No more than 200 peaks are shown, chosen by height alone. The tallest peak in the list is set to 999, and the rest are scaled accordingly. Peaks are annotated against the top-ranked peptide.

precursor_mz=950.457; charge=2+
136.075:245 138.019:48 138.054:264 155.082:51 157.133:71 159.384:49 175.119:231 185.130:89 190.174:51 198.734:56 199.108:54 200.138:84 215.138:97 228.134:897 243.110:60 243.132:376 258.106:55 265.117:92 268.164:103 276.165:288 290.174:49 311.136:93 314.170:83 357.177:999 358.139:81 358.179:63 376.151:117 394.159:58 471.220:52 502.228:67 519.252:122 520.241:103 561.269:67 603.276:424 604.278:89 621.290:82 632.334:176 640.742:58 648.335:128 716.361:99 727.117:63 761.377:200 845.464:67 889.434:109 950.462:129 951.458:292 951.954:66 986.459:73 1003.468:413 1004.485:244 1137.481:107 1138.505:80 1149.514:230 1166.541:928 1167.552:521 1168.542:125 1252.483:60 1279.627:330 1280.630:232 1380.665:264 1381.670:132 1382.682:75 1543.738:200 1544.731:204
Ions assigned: 175.12 (y1 +R) | 276.17 (y2 +T) | 519.25 (y4 +NE) | 632.33 (y5 +L) | 761.38 (y6 +E) | 889.43 (y7 +Q) | 1003.47 (y8 +N) | 1166.54 (y9 +Y) | 1279.63 (y10 +I) | 1380.67 (y11 +T) | 1543.74 (y12 +Y) | 228.13 (b2 +[Carbamyl]-AL) | 357.18 (b3 +E) | 520.24 (b4 +Y) | 621.29 (b5 +T) | 986.46 (y8-NH3) | 1149.51 (y9-NH3) | 502.23 (b4-H2O) | 603.28 (b5-H2O) | 716.36 (b6-H2O) | 200.14 (a2) | 950.46 (p++) | 215.14 (internal TI) | 243.11 (internal NQ) | 243.13 (internal LE) | 258.11 (internal QE) | 265.12 (internal YT) | 376.15 (internal EYT-H2O) | 394.16 (internal EYT) | 136.08 (imm. Y) | 358.18 (b3 isotope) | 604.28 (b5-H2O isotope) | 1167.55 (y9 isotope) | 1280.63 (y10 isotope) | 1381.67 (y11 isotope) | 1382.68 (y11 2nd isotope) | 1544.73 (y12 isotope)
Top candidate: [Carbamyl]-ALEYTIYNQELNETR
Assignment confidence: near certain, 99%
Mods: carbamylation on the N-terminus; Chemical formula: C82H126N22O30; Calculated mass: 1898.9010 Da; Protein: Structural maintenance of chromosomes protein 3 (SMC3, Q9UQE7); Position in protein: 222-236; Organism: Homo sapiens; Residues the ladder does not order: A1-L2, N12-E13

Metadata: Derived from Homo sapiens. The sample: material: lung tissue; clinical group: lung squamous cell carcinoma tumor; method: label-free LC-MS/MS, Q Exactive, basic reversed-phase fractionation; fraction: bRPLC fraction 11. The peptides come from proteins digested with trypsin. Fragmented by HCD.